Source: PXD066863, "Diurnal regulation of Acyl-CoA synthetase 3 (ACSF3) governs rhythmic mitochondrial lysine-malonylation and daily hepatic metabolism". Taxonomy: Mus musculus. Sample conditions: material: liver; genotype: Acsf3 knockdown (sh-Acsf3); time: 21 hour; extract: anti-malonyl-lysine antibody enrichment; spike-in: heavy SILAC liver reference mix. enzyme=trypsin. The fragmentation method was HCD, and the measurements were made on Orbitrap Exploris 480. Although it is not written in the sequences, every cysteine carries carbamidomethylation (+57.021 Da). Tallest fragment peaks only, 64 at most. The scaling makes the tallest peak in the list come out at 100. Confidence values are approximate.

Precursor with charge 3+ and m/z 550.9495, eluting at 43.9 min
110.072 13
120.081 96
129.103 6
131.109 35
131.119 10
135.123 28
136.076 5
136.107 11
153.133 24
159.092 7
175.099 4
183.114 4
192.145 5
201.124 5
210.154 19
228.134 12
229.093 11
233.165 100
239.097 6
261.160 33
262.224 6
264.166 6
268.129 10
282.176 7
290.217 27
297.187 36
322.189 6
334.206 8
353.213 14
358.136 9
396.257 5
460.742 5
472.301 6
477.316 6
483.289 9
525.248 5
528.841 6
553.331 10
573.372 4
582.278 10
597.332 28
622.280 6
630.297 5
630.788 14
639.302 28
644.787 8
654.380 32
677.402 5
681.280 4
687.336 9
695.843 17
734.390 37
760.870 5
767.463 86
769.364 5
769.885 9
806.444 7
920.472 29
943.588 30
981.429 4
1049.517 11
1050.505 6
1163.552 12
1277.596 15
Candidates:
* IFINNEWHNSVSGK(+6.02) (0.99)
PTMs: a heavy SILAC label on K14
Chemical formula: C68[13C]6H109N21O22
Theoretical neutral mass: 1649.8257 Da
Share of listed intensity explained: 62%
Bonds covered: 12 of 13
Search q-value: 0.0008
Source protein: Aldehyde dehydrogenase 1A1 (Aldh1a1, P24549)
Organism: Mus musculus
Residues the ladder does not order: I1-F2
Fragment matches:
- 110.072: imm H
- 120.081: imm F
- 135.123: y1-H2O
- 136.107: y1-NH3
- 153.133: y1
- 159.092: imm W
- 192.145: y2-H2O
- 210.154: y2
- 228.134: IN internal
- 229.093: NN internal
- 233.165: a2
- 261.160: b2
- 297.187: y3
- 358.136: NNE internal
- 396.257: y4
- 460.742: y8++
- 483.289: y5
- 582.278: y10++
- 597.332: y6
- 630.297: y11-H2O++
- 630.788: y11-NH3++
- 639.302: y11++
- 687.336: y12-NH3++
- 695.843: y12++
- 734.390: y7
- 760.870: y13-NH3++
- 920.472: y8
- 1049.517: y9
- 1163.552: y10
- 1277.596: y11